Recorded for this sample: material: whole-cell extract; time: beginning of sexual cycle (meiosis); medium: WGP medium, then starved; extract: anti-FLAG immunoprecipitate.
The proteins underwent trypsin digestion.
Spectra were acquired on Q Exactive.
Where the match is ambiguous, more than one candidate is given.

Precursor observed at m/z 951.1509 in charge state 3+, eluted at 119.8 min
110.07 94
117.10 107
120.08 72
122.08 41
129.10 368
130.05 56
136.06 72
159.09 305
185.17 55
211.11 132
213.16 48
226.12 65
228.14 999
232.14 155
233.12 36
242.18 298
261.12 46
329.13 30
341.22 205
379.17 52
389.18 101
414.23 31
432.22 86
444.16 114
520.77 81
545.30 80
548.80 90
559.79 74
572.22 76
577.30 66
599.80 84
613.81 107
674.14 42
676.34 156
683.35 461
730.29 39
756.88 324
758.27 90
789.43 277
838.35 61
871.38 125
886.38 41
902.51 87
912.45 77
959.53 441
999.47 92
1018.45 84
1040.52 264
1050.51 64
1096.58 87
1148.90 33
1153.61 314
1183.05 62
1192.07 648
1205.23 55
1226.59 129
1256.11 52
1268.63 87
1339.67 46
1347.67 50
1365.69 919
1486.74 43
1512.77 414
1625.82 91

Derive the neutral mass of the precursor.
Neutral mass: 2850.431 Da; formula: (m/z − 1.00728) × 3.

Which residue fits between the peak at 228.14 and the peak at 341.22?
Subtraction gives 113.08, which matches the residue mass of leucine or isoleucine (L/I) (113.08).

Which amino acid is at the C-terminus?
The residue is arginine (R).

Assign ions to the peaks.
y2 +GR (232.14); y4 +AE (432.22); y5 +L (545.30); y6 +M (676.34); y7 +I (789.43); y8 +I (902.51); y9 +G (959.53); y10 +H (1096.58); y10++ (548.80); y11 +G (1153.61); y11++ (577.30); y12 +D (1268.63); y13 +P (1365.69); y13++ (683.35); y14 +F (1512.77); y14++ (756.88); y15 +I (1625.82); y21++ (1192.07); y22++ +K (1256.11); b2 +VQ (228.14); b3 +I (341.22); b8 (912.45); b9 +Q (1040.52); b9++ (520.77); b10 +W (1226.59); b10++ (613.81); b11 +I (1339.67); b12 +F (1486.74); y13-H2O (1347.67); y21-H2O++ (1183.05); b2-NH3 (211.11); PQ internal (226.12); PQC internal (329.13); PQCD internal (444.16); immonium H (110.07); immonium F (120.08); immonium W (159.09)

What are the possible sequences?
VQIKPQCDQWIFPDGHGIIMLAEGR 99%

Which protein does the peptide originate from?
Adenosylhomocysteinase (GSPATT00004317001, A0BCF6), residues 362 to 386.

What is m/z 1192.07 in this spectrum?
Ion: y21++. m/z: 1192.07. Corresponds to the last 21 residues (PQCDQWIFPDGHGIIMLAEGR), charge 2+.

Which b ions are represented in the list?
b2, b3, b8, b9, b10, b11 and b12.